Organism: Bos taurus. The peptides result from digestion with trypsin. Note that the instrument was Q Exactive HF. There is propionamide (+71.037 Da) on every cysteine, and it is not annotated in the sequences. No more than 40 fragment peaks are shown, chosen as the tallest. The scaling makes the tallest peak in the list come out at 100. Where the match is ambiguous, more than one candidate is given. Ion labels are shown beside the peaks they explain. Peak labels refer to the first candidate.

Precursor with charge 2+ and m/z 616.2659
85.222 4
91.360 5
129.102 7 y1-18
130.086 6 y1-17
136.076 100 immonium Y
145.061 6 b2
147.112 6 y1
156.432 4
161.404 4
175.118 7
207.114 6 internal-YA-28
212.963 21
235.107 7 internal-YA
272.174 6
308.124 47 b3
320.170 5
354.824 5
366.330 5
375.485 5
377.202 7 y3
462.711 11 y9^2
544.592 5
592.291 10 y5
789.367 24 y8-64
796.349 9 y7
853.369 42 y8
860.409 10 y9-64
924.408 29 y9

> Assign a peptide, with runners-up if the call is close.
  SGYAGGM(ox)SQTEK (very high)

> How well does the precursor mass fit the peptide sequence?
The calculated value is m/z 616.2666, and the resulting error is -1.2 ppm.